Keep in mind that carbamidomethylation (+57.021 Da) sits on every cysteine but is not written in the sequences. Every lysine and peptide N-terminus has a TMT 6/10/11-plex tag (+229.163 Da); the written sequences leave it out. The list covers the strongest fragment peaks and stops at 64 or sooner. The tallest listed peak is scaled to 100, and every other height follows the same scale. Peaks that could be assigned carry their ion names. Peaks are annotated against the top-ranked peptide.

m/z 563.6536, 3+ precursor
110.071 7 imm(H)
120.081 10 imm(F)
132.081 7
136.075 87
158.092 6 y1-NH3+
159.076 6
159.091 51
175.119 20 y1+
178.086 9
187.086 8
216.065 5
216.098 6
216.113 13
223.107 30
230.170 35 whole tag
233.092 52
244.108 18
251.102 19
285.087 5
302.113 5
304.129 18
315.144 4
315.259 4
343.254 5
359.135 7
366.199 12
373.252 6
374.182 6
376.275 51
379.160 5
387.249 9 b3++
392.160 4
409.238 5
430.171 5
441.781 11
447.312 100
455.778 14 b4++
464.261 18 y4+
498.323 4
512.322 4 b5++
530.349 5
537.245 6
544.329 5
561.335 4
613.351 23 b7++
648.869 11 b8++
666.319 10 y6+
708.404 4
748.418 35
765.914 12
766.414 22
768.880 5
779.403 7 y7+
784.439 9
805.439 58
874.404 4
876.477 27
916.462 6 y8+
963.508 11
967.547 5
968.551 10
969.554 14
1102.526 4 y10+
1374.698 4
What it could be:
- KGEHLSDAFAR: 90%
Mods: only the fixed ones | Molecular formula: C69[13C]8H123N19[15N]2O21 | Monoisotopic mass: 1687.9411 Da | Mass error: -1.3 ppm | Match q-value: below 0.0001 | Protein match: Glutathione S-transferase theta-1 (Gstt1, Q64471) | Location: 37-47 | Taxon: Mus musculus | Residues whose order the peaks leave open: G2-E3, S6-D7, F9-A10

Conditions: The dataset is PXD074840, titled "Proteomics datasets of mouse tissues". The material is from Mus musculus. Conditions of this sample: strain: C57BL/6N; sex: male and female mixed in TMT set. Proteolysis: trypsin. Acquired on Orbitrap Exploris 240 with HCD.